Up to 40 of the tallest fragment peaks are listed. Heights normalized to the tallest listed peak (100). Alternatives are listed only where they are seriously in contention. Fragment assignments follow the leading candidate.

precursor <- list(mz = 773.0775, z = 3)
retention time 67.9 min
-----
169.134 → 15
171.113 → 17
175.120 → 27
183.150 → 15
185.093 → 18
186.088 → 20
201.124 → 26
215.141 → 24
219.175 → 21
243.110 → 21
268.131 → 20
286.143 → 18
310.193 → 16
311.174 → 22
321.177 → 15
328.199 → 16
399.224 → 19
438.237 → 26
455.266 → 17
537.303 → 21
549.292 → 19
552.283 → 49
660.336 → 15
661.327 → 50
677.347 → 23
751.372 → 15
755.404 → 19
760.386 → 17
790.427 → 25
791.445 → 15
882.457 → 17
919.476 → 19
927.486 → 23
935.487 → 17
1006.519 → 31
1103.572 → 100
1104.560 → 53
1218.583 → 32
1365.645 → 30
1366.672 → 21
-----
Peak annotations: internal GI = 171.113, internal PS = 185.093, b2 = 186.088, internal LS = 201.124, internal TI = 215.141, b3 = 243.110, internal PST-H2O = 268.131, internal PST = 286.143, y3 = 321.177, internal PSTI = 399.224, b5-NH3 = 438.237, b5 = 455.266, b6-NH3 = 537.303, y5 = 549.292, y10^2 = 552.283, y6 = 677.347, y7 = 790.427, y8 = 919.476, y9 = 1006.519, y10 = 1103.572, y11 = 1218.583, y12 = 1365.645
Sequences that fit: {"ANGIVVPSTIFDPSELQDLSSK": "99%"}
Modifications: none
Calculated mass: 2316.1849 Da
Precursor error: +11.1 ppm
Explained intensity: 60%
Bonds covered: 12 of 21

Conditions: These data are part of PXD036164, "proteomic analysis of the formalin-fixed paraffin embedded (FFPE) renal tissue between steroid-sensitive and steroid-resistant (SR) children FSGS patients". The biological source of the sample is Homo sapiens. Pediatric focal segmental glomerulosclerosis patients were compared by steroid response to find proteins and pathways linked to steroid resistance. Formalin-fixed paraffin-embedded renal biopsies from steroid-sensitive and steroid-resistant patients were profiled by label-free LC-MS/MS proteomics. Experimental condition: material: kidney biopsy, formalin-fixed paraffin-embedded; clinical group: focal segmental glomerulosclerosis (children). The proteins were cleaved with trypsin. The measurements used Q Exactive HF as the mass spectrometer and HCD for fragmentation.